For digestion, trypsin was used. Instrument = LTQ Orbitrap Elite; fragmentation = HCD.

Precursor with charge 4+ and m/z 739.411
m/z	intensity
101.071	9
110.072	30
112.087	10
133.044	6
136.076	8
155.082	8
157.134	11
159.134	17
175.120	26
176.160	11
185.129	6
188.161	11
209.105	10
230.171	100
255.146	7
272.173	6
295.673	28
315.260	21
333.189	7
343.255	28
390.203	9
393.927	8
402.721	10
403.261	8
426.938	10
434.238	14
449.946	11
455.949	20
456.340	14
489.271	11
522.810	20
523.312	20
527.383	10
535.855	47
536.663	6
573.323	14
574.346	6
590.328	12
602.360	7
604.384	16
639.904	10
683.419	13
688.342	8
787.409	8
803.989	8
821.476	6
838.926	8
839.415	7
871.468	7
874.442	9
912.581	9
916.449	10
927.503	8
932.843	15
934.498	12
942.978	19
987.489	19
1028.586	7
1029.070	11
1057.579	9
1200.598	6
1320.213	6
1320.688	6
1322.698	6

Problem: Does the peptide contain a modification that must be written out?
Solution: Yes (a TMT 6/10/11-plex tag on the N-terminus and a TMT 6/10/11-plex tag on K5).

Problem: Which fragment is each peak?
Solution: 175.12 y1, 333.19 y3, 434.24 y4, 295.67 y5²⁺, 402.72 y7²⁺, 838.93 y15²⁺, 874.44 y16²⁺, 942.98 y17²⁺, 871.47 y22³⁺, 343.26 b1, 456.34 b2, 527.38 b3, 535.86 b6²⁺, 604.38 b7²⁺, 403.26 b7³⁺, 639.90 b8²⁺, 426.94 b8³⁺, 683.42 b9²⁺, 455.95 b9³⁺, 803.99 b11²⁺, 688.34 y6-NH3, 787.41 y7-NH3, 916.45 y8-NH3, 987.49 y9-NH3, 1200.60 y11-NH3, 315.26 a1, 157.13 int IA-CO, 185.13 int IA, 209.11 int HA, 101.07 Imm-Q, 110.07 Imm-H, 112.09 Imm-R-NH3, 230.17 cleaved tag

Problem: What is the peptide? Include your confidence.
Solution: (+229.16)-IIAAK(+229.16)DHASIQMNVAEVDRTTGR (very high)

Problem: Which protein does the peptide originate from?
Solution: Small ribosomal subunit protein eS21 (Rps21, Q9CQR2), residues 23 to 45; the same sequence is also encoded elsewhere (other genes: 1).